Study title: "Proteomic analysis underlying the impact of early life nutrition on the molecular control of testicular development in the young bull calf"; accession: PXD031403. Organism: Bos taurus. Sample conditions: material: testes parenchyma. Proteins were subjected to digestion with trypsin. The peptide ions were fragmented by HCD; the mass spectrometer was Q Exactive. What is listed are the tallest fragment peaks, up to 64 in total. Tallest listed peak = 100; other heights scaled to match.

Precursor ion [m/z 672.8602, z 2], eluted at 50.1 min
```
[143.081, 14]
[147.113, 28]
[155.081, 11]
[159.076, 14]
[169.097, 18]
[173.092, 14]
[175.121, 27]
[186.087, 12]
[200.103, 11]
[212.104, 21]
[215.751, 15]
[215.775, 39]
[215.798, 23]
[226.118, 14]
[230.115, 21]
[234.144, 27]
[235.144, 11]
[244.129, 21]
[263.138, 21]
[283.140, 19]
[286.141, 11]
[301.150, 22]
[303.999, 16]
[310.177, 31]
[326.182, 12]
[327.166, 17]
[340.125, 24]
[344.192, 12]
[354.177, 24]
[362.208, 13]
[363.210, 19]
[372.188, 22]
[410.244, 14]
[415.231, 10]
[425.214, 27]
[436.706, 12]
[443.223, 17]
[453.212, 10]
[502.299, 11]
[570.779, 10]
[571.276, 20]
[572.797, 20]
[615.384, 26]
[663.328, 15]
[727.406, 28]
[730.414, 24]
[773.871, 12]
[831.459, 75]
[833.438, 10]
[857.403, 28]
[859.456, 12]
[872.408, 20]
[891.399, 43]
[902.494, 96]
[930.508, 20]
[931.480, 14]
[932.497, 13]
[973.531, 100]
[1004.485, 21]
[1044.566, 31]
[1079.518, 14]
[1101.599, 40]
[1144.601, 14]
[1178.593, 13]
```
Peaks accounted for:
- y9, 973.531
- y8, 902.494
- y7, 831.459
- y11, 1101.599
- y10, 1044.566
- b6-H2O, 425.214
- y1, 175.121
- y5, 615.384
- b5-H2O, 354.177
- y6, 730.414
- b4, 301.150
- b5, 372.188
- b3, 244.129
- int ATG-H2O, 212.104
- int ATG, 230.115
- b4-H2O, 283.140
- b6, 443.223
- b3-H2O, 226.118
- int AT, 173.092
- int TG, 159.076
- b2, 143.081
- a5, 344.192
- int AT-H2O, 155.081
- int GAA, 200.103
- y4, 502.299
- a6, 415.231
Peptide matches:
1. AATGAAATDLEVVR, 0.99
Calculated mass: 1343.7045 Da
Precursor mass error: +1.0 ppm
Bonds covered: 10 of 13
Source protein: GPI-anchor transamidase component PIGS (PIGS, Q3SZL5)
Protein positions: 2-15
Measured neutral mass: 1343.706 Da
Residues the ladder does not order: E11-V13